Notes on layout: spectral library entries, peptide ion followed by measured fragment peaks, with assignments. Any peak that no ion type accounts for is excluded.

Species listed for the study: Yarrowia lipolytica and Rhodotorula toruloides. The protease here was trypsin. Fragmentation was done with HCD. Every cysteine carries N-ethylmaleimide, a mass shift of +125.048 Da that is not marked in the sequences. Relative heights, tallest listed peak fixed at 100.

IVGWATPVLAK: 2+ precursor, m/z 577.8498
129.102 : 2 (y1-18)
147.112 : 2 (y1)
159.092 : 7 (imm W)
185.165 : 57 (a2)
197.128 : 1 (int(PV))
213.160 : 23 (b2)
216.113 : 5 (int(GW-28))
218.150 : 2 (y2)
244.108 : 7 (int(GW))
270.182 : 7 (b3)
310.214 : 2 (int(PVL))
315.145 : 2 (int(GWA))
331.235 : 4 (y3)
343.177 : 2 (int(VGW))
381.250 : 2 (int(PVLA))
414.216 : 2 (int(VGWA))
416.195 : 1 (int(GWAT))
428.267 : 6 (a4)
434.256 : 1 (y8-18^2+)
434.753 : 1 (y8-17^2+)
443.265 : 3 (y8^2+)
456.264 : 2 (b4)
462.771 : 2 (y9-18^2+)
521.307 : 2 (y10^2+)
527.358 : 13 (y5)
628.405 : 14 (y6)
681.434 : 2 (y7-18)
699.443 : 32 (y7)
707.386 : 1 (b7-18)
725.400 : 2 (b7)
885.522 : 10 (y8)
924.531 : 4 (y9-18)
942.544 : 100 (y9)
1041.613 : 10 (y10)
Probability: 0.99

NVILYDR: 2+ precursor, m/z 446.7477
136.075 : 3 (imm Y)
158.091 : 2 (y1-17)
175.118 : 18 (y1)
186.123 : 74 (a2)
199.179 : 3 (int(IL-28))
214.117 : 21 (b2)
227.174 : 2 (int(IL))
273.118 : 2 (y2-17)
290.145 : 2 (y2)
327.202 : 7 (b3)
436.183 : 4 (y3-17)
453.208 : 17 (y3)
549.263 : 1 (y4-17)
566.292 : 45 (y4)
662.352 : 2 (y5-17)
679.376 : 100 (y5)
778.445 : 1 (y6)
Probability: 0.99

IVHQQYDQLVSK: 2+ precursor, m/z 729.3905
110.070 : 9 (imm H)
129.102 : 6 (y1-18)
147.112 : 5 (y1)
185.165 : 5 (a2)
216.133 : 5 (y2-18)
234.144 : 23 (y2)
266.124 : 8 (int(HQ))
332.208 : 3 (b3-18)
333.212 : 7 (y3)
350.218 : 20 (b3)
478.275 : 7 (b4)
506.747 : 7 (b8^2+)
557.333 : 4 (y5-17)
563.290 : 4 (b9^2+)
574.357 : 6 (y5)
606.332 : 6 (b5)
614.309 : 3 (y10-18^2+)
623.314 : 100 (y10^2+)
672.849 : 10 (y11^2+)
720.395 : 3 (p-18^2+)
720.875 : 13 (p-17^2+)
852.448 : 9 (y7)
884.425 : 11 (b7)
963.485 : 5 (y8-17)
980.503 : 18 (y8)
1012.482 : 20 (b8)
1091.544 : 9 (y9-17)
1108.560 : 23 (y9)
1125.566 : 16 (b9)
1224.635 : 15 (b10)
1245.630 : 8 (y10)
Probability: 0.99

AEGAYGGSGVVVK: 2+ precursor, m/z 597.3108
130.086 : 5 (y1-17)
136.075 : 19 (imm Y)
147.112 : 13 (y1)
173.091 : 41 (a2)
201.086 : 32 (b2)
246.182 : 10 (y2)
258.107 : 50 (b3)
301.150 : 25 (a4)
329.145 : 24 (b4)
345.248 : 6 (y3)
433.242 : 8 (y9^2+)
645.392 : 23 (y7)
702.413 : 100 (y8)
865.477 : 89 (y9)
936.514 : 8 (y10)
993.535 : 77 (y11)
Probability: 0.99

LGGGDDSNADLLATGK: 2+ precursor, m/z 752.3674
129.101 : 9 (y1-18)
130.085 : 3 (y1-17)
143.117 : 7 (a2)
147.112 : 10 (y1)
171.112 : 22 (b2)
172.070 : 4 (int(GGG))
204.133 : 52 (y2)
228.134 : 12 (b3)
230.076 : 10 (int(GGD))
257.160 : 4 (a4)
285.156 : 6 (b4)
287.097 : 15 (int(GGGD))
305.181 : 77 (y3)
345.102 : 8 (int(GGDD))
358.209 : 10 (y4-18)
372.188 : 4 (a5)
376.219 : 100 (y4)
382.170 : 6 (b5-18)
400.183 : 20 (b5)
489.303 : 38 (y5)
497.198 : 7 (b6-18)
515.206 : 12 (b6)
584.235 : 4 (b7-18)
602.387 : 29 (y6)
629.789 : 4 (y13-18^2+)
638.812 : 3 (y13^2+)
658.312 : 9 (y14-18^2+)
667.321 : 10 (y14^2+)
686.819 : 9 (y15-18^2+)
695.827 : 25 (y15^2+)
699.266 : 5 (b8-17)
716.283 : 5 (b8)
717.415 : 52 (y7)
743.361 : 24 (p-18^2+)
769.310 : 6 (b9-18)
787.330 : 7 (b9)
788.453 : 54 (y8)
884.335 : 5 (b10-18)
885.316 : 7 (b10-17)
902.342 : 8 (b10)
902.497 : 41 (y9)
989.528 : 69 (y10)
997.418 : 9 (b11-18)
998.406 : 9 (b11-17)
1015.435 : 17 (b11)
1104.559 : 54 (y11)
1111.502 : 6 (b12-17)
1128.536 : 8 (b12)
1199.536 : 6 (b13)
1219.586 : 22 (y12)
1276.603 : 18 (y13)
1333.632 : 19 (y14)
1390.651 : 32 (y15)
Probability: 0.99

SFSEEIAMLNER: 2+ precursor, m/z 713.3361
120.080 : 16 (imm F)
175.118 : 16 (y1)
199.069 : 5 (int(SE-18))
207.112 : 57 (a2)
217.081 : 8 (int(SE))
235.107 : 21 (b2)
304.127 : 7 (b3-18)
322.137 : 8 (b3)
346.121 : 13 (int(SEE))
418.203 : 17 (y3)
433.170 : 10 (b4-18)
531.290 : 17 (y4)
562.213 : 14 (b5-18)
580.229 : 8 (b5)
662.328 : 37 (y5)
733.365 : 100 (y6)
846.448 : 54 (y7)
975.494 : 40 (y8)
1104.535 : 19 (y9)
1191.564 : 55 (y10)
Probability: 0.99